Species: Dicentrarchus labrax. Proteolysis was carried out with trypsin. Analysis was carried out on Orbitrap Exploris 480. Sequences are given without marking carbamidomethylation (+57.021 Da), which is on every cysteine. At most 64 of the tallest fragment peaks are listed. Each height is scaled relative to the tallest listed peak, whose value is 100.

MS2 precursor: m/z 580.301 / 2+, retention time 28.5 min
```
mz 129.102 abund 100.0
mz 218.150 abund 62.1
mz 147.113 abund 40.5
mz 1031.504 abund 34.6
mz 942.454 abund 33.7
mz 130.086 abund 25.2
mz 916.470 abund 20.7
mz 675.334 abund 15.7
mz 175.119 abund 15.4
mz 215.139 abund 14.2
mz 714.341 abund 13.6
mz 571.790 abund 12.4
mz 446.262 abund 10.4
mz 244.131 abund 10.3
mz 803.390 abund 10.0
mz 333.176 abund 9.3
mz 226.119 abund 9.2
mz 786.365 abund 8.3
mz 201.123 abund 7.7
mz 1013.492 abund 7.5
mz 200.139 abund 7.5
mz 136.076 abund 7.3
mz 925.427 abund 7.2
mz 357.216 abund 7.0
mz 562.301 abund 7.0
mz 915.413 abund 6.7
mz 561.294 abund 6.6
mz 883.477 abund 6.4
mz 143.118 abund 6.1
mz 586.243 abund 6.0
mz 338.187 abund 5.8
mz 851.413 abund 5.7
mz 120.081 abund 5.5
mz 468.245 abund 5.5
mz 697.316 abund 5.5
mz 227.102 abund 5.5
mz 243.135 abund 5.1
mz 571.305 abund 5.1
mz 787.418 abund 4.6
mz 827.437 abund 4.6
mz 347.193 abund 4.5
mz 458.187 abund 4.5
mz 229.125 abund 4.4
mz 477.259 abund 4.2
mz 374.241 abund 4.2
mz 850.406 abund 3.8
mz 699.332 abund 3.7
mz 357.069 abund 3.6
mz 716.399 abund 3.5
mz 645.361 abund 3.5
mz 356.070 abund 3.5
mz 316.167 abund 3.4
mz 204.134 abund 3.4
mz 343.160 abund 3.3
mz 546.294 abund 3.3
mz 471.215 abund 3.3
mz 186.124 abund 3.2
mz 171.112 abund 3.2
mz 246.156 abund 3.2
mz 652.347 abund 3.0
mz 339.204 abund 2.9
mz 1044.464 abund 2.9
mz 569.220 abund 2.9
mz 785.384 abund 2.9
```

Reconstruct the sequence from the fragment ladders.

With a charge of 2+, the precursor at m/z 580.301 amounts to 1158.587 Da as a neutral molecule.

From the C-terminus, the y series, with water plus one proton (19.018) as its origin:
y1 147.113: +128.095 = K
y2 218.150: +71.037 = A
y3 333.176: +115.026 = D
y4 446.262: +113.086 = L/I
y5 561.294: +115.032 = D
y6 675.334: +114.040 = N
y7 803.390: +128.056 = Q
y8 916.470: +113.080 = L/I
y9 1031.504: +115.034 = D
Gap from the last y ion to MH+: 128.09 = K

b series from the N-terminal end, starting value H+ (1.007):
b2 244.131: +243.124 = a gap consistent with D + K, or R + S
b3 357.216: +113.085 = L/I
b ion 714.341: +357.125 = a stretch of undetermined residues
b ion 827.437: +113.096 = L/I
b ion 942.454: +115.017 = D
b ion 1013.492: +71.038 = A
(MH+ - H2O) less the final b ion: 128.09 = K

Peptide: KDLQNDLDAK | calculated mass: 1158.588 Da. Caveat: nothing in these steps tells L from I.

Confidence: 99%
Peak labels:
  129.102 y1-H2O
  130.086 y1-NH3
  147.113 y1
  200.139 y2-H2O
  201.123 y2-NH3
  218.150 y2
  226.119 b2-H2O
  227.102 b2-NH3
  244.131 b2
  333.176 y3
  339.204 b3-H2O
  343.160 int NDL
  357.216 b3
  446.262 y4
  458.187 int NDLD
  468.245 b4-NH3
  561.294 y5
  571.305 prec-H2O²⁺
  571.790 prec-NH3²⁺
  675.334 y6
  697.316 b6-NH3
  714.341 b6
  785.384 y7-H2O
  786.365 y7-NH3
  803.390 y7
  827.437 b7
  916.470 y8
  925.427 b8-NH3
  942.454 b8
  1013.492 b9
  1031.504 y9